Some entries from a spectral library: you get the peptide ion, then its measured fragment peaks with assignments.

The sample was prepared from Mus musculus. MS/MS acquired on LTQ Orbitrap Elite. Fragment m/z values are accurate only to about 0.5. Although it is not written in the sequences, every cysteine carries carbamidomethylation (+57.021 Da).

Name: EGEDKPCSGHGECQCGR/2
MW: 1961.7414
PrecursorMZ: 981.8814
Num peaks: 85
277.08 2
360.26 2
409.26 2
444.24 1
483.42 2
489.19 2
502.25 3
539.23 3
560.46 4
592.85 4
618.11 5
637.40 5
656.29 2 b6
680.23 19 y5
681.04 2 y5 13C
688.21 3
694.33 4
702.87 14 y12++
703.56 2
722.08 3
725.87 5
749.97 1
758.38 23
767.07 100 y13++
768.09 15
781.78 3
787.31 1
803.22 3
807.04 4
815.80 14
825.17 7
843.41 4
852.47 1
854.58 1
862.65 11
864.40 3
866.32 16 y7
867.25 3 y7 13C
868.67 3
877.03 6
881.05 5
883.93 5
895.45 2
910.15 1
917.60 11 y16++
918.89 4
927.76 2
933.98 1
935.29 10
936.59 4
937.36 2
943.02 8
953.17 6
955.05 8
960.64 4
963.86 26
964.48 9
965.08 9
966.02 8
972.29 3
972.92 22 prec-H2O++
973.91 9
1003.46 3 y8
1004.39 3
1057.63 4
1060.65 2
1067.67 2
1079.71 3
1148.61 9
1158.49 3
1266.33 6 b12-NH3
1284.04 3
1284.86 2
1307.49 6 y11
1309.64 3
1346.00 3
1357.78 2
1390.09 3
1397.86 1
1404.61 37 y12
1405.73 10 y12 13C
1406.75 7
1426.48 5 b13-NH3
1623.99 2
1697.00 1
Confidence: 99%

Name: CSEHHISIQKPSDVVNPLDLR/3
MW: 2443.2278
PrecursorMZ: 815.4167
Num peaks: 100
288.19 43 y2
289.23 10
333.26 10
418.08 13
514.38 9
547.20 8 b9++
548.17 9
591.59 8
593.31 11
602.67 17
610.73 18 b10++
613.21 46 y5 or y11++
614.57 8
634.21 9
647.29 16
651.33 17
668.24 11
676.73 11
677.36 9 y12++
687.30 8
709.17 9
721.32 10
727.38 38 y6
728.37 10 y6 13C
729.25 20
730.24 12
732.18 8
736.23 9 a6
742.10 10
747.67 11
751.89 14
760.62 28
761.75 9
763.42 9
764.26 33 b6
765.30 11 b6 13C
768.17 9
775.31 13
779.09 10
780.17 8
782.22 9
784.75 22
785.42 22
787.33 8
792.47 16
793.91 44
794.84 14
796.24 16
797.37 27 y14++
798.34 26
799.56 12
800.74 20
804.15 19
806.06 23
806.81 37
826.38 24 y7
827.62 18
839.33 63
841.30 51 y15++
851.24 13 b7
859.79 10
897.47 10 y16++
898.31 14
907.60 9
908.57 15
916.94 29
925.49 30 y8
926.60 11 y8 13C
929.65 9
934.95 9
937.48 10
943.47 15
946.39 15 b8-H2O
950.60 11
964.43 23 b8
965.43 13 b8 13C
966.41 34 y17++
967.42 42
1038.56 54
1040.67 9 y9
1061.80 16
1070.41 24
1071.15 27
1075.43 9 b9-NH3
1079.07 65 b19++
1079.84 85
1092.45 35 b9
1093.77 19
1109.67 9
1127.61 13 y10
1128.65 13
1129.57 9
1185.65 50
1220.54 25 b10
1224.65 100 y11
1225.61 41 y11 13C
1226.88 10
1382.60 11
1383.77 8
1484.82 11
Confidence: 99%

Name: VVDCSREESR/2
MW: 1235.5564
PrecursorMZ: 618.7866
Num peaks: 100
245.26 15 y2-NH3
258.24 6
262.27 58 y2
275.24 5
349.43 4
357.22 5
372.26 3
373.37 5
376.27 3
377.44 5
382.36 9 y6++
384.23 4
387.28 3
391.32 11 y3
394.23 4
398.36 4
405.46 6
451.02 3
453.67 13
456.88 22
457.54 5
458.27 3
460.14 6
461.71 10
462.54 59 y7++
467.00 4
488.26 4
489.32 3
501.47 4
503.39 9 y4-NH3
504.07 9
505.37 4
509.22 3
519.72 5
520.40 9 y4
522.03 3
525.32 12
540.45 4
546.25 5
554.47 7
561.56 5
566.27 7
566.98 3
567.70 7
569.26 10 y9++
573.23 25
575.30 4
580.23 4
582.84 3
583.49 4
588.36 4
592.03 7
596.64 36
597.81 6
598.72 6
600.72 16
601.48 15
604.05 3
605.11 13
610.11 100 prec-H2O++
611.22 9
657.84 5
662.38 16
663.34 7
676.83 4
692.13 6
703.67 9
717.55 4 b6
718.49 4
741.72 3
761.29 4
763.54 3 y6
791.52 4
818.33 3
842.86 4
846.39 6 b7
847.47 6
848.43 3
864.59 4
906.41 2
931.62 3
947.40 9
948.45 13
959.64 3
975.42 66 b8
976.49 28 b8 13C
977.95 11
979.33 5
995.20 4
996.66 3
1004.81 9
1013.85 4
1016.63 3
1021.47 15 y8-NH3
1022.54 6 y8-NH3 13C
1032.63 3
1062.53 9 b9
1078.63 4
1080.75 5
1081.59 7
Confidence: 99%

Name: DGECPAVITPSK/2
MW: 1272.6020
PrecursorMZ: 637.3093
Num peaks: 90
234.19 1
260.34 1
272.16 1
284.05 2
290.30 2
302.17 3 b3
319.18 1
331.22 12 y3
380.22 3
381.38 1
388.31 1
414.36 2 y4-H2O
432.33 24 y4
444.23 3 b4-H2O
460.28 2
462.33 6 b4
469.33 1
486.83 9 y9++
492.30 2
499.29 3
507.01 1
509.22 6
510.33 3
515.76 2
522.21 3
524.50 2
540.33 3
541.22 1
543.58 1
545.36 10 y5
549.49 1
551.56 2
555.71 1
557.96 1
563.31 1
572.79 5
575.31 2
580.91 1
592.16 2
593.41 1
597.29 2
598.86 2
606.12 2
607.48 3
611.01 7
612.29 2
613.60 2
615.14 1
615.76 2
616.37 10
618.55 4
619.76 27
622.54 2
625.66 2
627.30 4
628.30 100 prec-H2O++
644.56 1
646.45 4
647.75 1
663.37 1
664.36 1
677.42 4
678.43 1
711.41 2 b7-H2O
715.53 1
729.35 9 b7
730.30 1 b7 13C
747.50 8
748.68 3
763.37 2
788.63 3
805.50 1
812.54 34 y8
813.54 7 y8 13C
814.50 3
815.79 2
824.45 5 b8-H2O
842.44 21 b8
843.44 4 b8 13C
876.49 2
925.44 3 b9-H2O
943.42 12 b9
944.69 2
971.91 1
972.61 9 y9
973.86 1
975.75 1
978.49 1
979.43 2
1097.66 1
Confidence: 99%

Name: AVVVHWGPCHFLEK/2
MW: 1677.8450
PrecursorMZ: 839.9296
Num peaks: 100
270.25 4 b3
276.21 4 y2
324.34 4
385.29 16
439.31 4
498.37 6
506.45 13 b5
554.35 4
569.46 7
579.55 6
596.48 4
603.48 4
618.32 4
622.03 5
632.51 5
638.57 5
639.51 4
646.30 6
652.39 4
655.94 21 y10++
664.45 6 a6
673.48 6 y5
688.58 4
690.90 5
692.31 23 b6
694.00 9
702.41 25 b12++
705.68 19 y11++
709.38 6
711.93 100
712.88 4
716.46 4
738.05 5
749.42 12 b7
752.55 7
753.55 8
755.17 12 y12++
757.75 5
762.46 24
766.90 19
767.54 14
770.75 5
772.96 6
775.86 8
776.56 8
778.65 5
779.49 13
780.49 12
785.42 5
787.24 14
792.55 5
794.69 4
799.17 4
802.98 4
803.60 12
804.67 59 y13++
807.57 6
812.30 4
813.26 19
816.64 4
817.55 6
818.59 21 a8
821.43 18
822.74 14
825.46 6
829.96 7
830.80 10
831.71 9
856.64 7
907.52 7
908.60 6
930.59 16 y7
969.55 6 y8-H2O
976.74 5
987.52 36 y8
988.54 20
1020.72 6
1034.78 8
1045.58 4
1073.95 7
1093.80 4
1139.97 10
1143.69 4 b10
1144.92 6
1155.96 8
1166.71 4
1172.64 6
1173.60 28 y9
1174.63 15 y9 13C
1191.68 8
1197.02 12
1236.61 4
1237.74 6
1277.90 8
1290.70 6 b11
1295.77 23
1310.75 18 y10
1311.72 4 y10 13C
1404.83 5
1423.17 7
Confidence: 99%